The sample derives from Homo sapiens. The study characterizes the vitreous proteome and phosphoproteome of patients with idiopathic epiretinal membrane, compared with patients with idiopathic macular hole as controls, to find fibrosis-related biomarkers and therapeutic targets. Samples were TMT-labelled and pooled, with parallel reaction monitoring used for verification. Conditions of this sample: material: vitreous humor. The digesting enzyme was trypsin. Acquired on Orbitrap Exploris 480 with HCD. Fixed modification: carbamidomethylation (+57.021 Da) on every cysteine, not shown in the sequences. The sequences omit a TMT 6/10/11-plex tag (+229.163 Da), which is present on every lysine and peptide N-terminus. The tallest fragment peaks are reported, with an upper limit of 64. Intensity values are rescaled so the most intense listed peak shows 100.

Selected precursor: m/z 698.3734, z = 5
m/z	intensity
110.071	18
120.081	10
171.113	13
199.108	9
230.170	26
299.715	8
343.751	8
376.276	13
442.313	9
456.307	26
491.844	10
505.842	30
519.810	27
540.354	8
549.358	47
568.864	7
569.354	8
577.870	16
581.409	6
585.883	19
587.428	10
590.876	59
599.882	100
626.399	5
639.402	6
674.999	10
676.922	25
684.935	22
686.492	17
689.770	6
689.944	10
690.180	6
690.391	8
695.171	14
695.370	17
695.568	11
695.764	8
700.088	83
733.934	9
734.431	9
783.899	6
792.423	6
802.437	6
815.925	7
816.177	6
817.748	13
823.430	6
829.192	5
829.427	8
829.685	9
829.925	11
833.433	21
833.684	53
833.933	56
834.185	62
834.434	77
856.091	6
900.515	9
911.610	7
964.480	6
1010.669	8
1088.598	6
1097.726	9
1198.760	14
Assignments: 376.276 y1, 676.922 y7++, 733.934 y8++, 802.437 y9++, 299.715 b3++, 519.810 b7++, 110.071 H immonium, 120.081 F immonium, 230.170 cleaved tag, 734.431 y8++ isotope
Candidate sequences:
1. LVRPEVDVMCTAFHDNEETFLKK with a sodium ion in place of a proton (+21.982 Da); the site is not settled (confidence 40%)
2. something else (confidence 60%)
Neutral mass: 3486.831 Da